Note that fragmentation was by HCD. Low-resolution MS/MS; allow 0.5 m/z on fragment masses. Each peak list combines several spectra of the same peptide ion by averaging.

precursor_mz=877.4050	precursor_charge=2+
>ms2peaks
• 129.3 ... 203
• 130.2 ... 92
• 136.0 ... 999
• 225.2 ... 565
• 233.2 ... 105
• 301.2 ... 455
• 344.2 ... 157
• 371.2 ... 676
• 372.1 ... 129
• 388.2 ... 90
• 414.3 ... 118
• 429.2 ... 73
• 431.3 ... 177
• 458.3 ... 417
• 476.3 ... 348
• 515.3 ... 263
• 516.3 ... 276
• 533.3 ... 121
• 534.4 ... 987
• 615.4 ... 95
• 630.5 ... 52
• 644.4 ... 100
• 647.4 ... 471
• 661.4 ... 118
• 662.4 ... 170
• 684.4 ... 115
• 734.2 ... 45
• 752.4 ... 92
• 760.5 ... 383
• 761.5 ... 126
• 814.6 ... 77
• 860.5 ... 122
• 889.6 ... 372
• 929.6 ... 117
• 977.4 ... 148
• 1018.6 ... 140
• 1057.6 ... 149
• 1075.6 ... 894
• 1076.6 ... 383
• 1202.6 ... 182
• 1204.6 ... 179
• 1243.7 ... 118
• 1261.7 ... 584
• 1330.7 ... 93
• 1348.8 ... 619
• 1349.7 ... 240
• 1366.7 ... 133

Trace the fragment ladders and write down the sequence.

The neutral mass of the precursor (m/z 877.4050, 2+) is 1752.795 Da.

Start at 19.018 (water plus a proton) and follow the y series from the C-terminus:
y? 371.2: +352.2 = an unread stretch
y? 534.4: +163.2 = Y
y? 647.4: +113.0 = L/I
y? 760.5: +113.1 = L/I
y? 889.6: +129.1 = E
y? 1018.6: +129.0 = E
y? 1075.6: +57.0 = G
y? 1204.6: +129.0 = E
y? 1261.7: +57.1 = G
y? 1348.8: +87.1 = S
Spacing between the final y ion and MH+: 405.0 = an unread stretch

The steps fix [405.0]SGEGEELLY[352.2], where a mass stands for residues that they leave open. Any L could be I.

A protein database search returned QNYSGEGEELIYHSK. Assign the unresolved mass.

- QNY: calculated 405.165, observed 405.0
- HSK: calculated 352.186, observed 352.2
Whole peptide: calculated 1752.795 Da, measured 1752.795.

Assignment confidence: 99%
Annotation:
y3	371.2
y4	534.4
y5	647.4
y6	760.5
y7	889.6
y8	1018.6
y9	1075.6
y10	1204.6
y11	1261.7
y12	1348.8
y4-18	516.3
y5-17	630.5
y9-18	1057.6
y11-18	1243.7
y12-18	1330.7
b2-18	225.2
b3-18	388.2
b4-17	476.3
b5-17	533.3
b6-18	661.4
b6-17	662.4
b9-17	977.4
b11-18	1202.6
b12-17	1366.7
Imm-Y	136.0
y3+i	372.1
y6+i	761.5
y9+i	1076.6
y12+i	1349.7